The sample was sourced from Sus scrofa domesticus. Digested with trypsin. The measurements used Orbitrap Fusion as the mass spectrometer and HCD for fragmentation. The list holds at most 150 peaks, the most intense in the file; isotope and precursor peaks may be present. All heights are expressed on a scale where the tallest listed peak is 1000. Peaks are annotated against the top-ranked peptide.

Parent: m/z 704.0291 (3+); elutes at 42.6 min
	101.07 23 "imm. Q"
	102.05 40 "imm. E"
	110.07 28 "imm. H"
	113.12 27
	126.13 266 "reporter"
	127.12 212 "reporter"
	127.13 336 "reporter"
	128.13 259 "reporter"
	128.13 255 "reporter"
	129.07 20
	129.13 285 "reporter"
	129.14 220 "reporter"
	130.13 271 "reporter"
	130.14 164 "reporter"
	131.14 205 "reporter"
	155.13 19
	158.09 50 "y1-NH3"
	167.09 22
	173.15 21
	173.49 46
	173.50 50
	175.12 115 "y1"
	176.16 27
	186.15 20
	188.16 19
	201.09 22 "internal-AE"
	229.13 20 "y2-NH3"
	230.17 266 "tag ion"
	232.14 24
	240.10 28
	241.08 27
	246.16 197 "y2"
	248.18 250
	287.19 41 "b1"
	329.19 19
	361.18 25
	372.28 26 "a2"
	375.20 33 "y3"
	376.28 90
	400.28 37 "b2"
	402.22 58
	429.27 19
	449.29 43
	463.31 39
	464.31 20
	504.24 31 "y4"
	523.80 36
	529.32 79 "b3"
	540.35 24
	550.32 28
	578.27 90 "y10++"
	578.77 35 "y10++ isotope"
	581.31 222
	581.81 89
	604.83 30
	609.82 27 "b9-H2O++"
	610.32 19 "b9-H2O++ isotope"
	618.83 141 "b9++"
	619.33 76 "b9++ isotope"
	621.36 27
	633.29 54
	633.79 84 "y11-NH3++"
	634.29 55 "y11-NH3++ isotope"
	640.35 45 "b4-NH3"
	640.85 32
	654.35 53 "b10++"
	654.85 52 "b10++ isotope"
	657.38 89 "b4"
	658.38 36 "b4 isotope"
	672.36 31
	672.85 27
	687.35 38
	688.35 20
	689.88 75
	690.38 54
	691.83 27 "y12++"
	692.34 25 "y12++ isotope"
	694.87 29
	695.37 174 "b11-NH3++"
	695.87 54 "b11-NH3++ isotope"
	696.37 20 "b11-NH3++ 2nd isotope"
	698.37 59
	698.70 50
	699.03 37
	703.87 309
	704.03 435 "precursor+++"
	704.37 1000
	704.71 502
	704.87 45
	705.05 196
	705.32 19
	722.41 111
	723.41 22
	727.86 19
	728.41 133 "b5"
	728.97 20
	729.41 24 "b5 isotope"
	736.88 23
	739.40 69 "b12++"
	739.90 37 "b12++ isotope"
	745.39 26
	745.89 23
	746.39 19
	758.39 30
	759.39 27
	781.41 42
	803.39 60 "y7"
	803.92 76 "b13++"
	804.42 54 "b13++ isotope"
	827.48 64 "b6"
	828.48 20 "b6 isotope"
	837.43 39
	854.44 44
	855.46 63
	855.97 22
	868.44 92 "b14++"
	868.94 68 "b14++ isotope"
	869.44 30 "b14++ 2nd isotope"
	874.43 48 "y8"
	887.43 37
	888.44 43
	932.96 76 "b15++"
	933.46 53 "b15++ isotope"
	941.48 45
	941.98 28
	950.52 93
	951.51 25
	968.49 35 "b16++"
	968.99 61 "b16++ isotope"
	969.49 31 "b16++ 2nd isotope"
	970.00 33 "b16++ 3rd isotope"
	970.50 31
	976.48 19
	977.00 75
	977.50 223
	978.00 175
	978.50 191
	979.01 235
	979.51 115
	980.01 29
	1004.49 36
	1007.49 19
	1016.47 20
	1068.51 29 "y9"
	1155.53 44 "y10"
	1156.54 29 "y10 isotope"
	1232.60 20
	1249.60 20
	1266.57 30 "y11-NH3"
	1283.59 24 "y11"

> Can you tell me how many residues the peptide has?
Peptide length = 17 residues.

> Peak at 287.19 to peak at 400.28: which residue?
For a gap of 113.09, the match is leucine or isoleucine (L/I), with residue mass 113.08.

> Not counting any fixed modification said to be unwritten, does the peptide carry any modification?
Yes (a TMT 6/10/11-plex tag on the N-terminus and carbamidomethylation on H9).

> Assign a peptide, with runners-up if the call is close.
[TMT6plex]-GIEQAVQSH[Carbamidomethyl]AVAEEEAR
Est. probability: 90%
Not ruled out: none in contention

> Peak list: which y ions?
y1, y2, y3, y4, y7, y8, y9, y10, y11 and y12.

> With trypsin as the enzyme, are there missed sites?
None.